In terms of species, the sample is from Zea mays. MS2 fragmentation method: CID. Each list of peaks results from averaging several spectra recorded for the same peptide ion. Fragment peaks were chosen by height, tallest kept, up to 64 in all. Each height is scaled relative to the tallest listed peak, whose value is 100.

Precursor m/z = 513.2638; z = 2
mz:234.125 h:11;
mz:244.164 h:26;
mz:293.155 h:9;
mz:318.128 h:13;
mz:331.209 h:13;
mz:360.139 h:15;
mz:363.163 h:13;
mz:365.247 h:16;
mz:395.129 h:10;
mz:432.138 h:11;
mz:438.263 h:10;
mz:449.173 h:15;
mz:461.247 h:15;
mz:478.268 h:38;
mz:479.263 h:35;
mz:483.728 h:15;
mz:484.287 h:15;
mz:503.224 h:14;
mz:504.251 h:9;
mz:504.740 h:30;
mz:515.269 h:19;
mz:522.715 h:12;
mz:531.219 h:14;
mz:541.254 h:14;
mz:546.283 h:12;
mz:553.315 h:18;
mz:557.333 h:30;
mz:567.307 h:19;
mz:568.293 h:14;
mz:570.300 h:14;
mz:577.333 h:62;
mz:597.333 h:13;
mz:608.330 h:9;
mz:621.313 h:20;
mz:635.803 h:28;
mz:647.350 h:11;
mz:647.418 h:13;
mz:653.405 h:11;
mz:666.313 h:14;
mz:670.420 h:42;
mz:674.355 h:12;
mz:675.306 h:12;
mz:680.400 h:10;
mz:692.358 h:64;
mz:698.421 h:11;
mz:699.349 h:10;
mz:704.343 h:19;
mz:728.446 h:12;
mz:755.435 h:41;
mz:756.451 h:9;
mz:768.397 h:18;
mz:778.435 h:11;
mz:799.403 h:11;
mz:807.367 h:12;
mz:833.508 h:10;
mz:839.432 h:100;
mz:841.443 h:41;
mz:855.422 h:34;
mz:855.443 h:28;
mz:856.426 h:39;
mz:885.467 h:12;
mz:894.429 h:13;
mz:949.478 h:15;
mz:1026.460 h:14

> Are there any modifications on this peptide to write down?
No, there is none to report.

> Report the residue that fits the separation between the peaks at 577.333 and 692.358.
A gap of 115.025 fits aspartate (D), residue mass 115.027.

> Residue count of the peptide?
Number of residues: 8.

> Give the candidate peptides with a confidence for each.
WFDVFGVR (prob. 99%)

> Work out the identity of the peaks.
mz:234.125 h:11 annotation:?;
mz:244.164 h:26 annotation:?;
mz:293.155 h:9 annotation:?;
mz:318.128 h:13 annotation:?;
mz:331.209 h:13 annotation:?;
mz:360.139 h:15 annotation:?;
mz:363.163 h:13 annotation:?;
mz:365.247 h:16 annotation:?;
mz:395.129 h:10 annotation:?;
mz:432.138 h:11 annotation:?;
mz:438.263 h:10 annotation:?;
mz:449.173 h:15 annotation:b3;
mz:461.247 h:15 annotation:y4-NH3;
mz:478.268 h:38 annotation:y4;
mz:479.263 h:35 annotation:?;
mz:483.728 h:15 annotation:?;
mz:484.287 h:15 annotation:?;
mz:503.224 h:14 annotation:?;
mz:504.251 h:9 annotation:precursor-H2O++;
mz:504.740 h:30 annotation:precursor-NH3++;
mz:515.269 h:19 annotation:?;
mz:522.715 h:12 annotation:?;
mz:531.219 h:14 annotation:?;
mz:541.254 h:14 annotation:?;
mz:546.283 h:12 annotation:?;
mz:553.315 h:18 annotation:?;
mz:557.333 h:30 annotation:?;
mz:567.307 h:19 annotation:?;
mz:568.293 h:14 annotation:?;
mz:570.300 h:14 annotation:?;
mz:577.333 h:62 annotation:y5;
mz:597.333 h:13 annotation:?;
mz:608.330 h:9 annotation:?;
mz:621.313 h:20 annotation:?;
mz:635.803 h:28 annotation:?;
mz:647.350 h:11 annotation:?;
mz:647.418 h:13 annotation:?;
mz:653.405 h:11 annotation:?;
mz:666.313 h:14 annotation:?;
mz:670.420 h:42 annotation:?;
mz:674.355 h:12 annotation:y6-H2O;
mz:675.306 h:12 annotation:?;
mz:680.400 h:10 annotation:?;
mz:692.358 h:64 annotation:y6;
mz:698.421 h:11 annotation:?;
mz:699.349 h:10 annotation:?;
mz:704.343 h:19 annotation:?;
mz:728.446 h:12 annotation:?;
mz:755.435 h:41 annotation:?;
mz:756.451 h:9 annotation:?;
mz:768.397 h:18 annotation:?;
mz:778.435 h:11 annotation:?;
mz:799.403 h:11 annotation:?;
mz:807.367 h:12 annotation:?;
mz:833.508 h:10 annotation:?;
mz:839.432 h:100 annotation:y7;
mz:841.443 h:41 annotation:?;
mz:855.422 h:34 annotation:?;
mz:855.443 h:28 annotation:?;
mz:856.426 h:39 annotation:?;
mz:885.467 h:12 annotation:?;
mz:894.429 h:13 annotation:?;
mz:949.478 h:15 annotation:?;
mz:1026.460 h:14 annotation:?

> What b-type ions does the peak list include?
b3.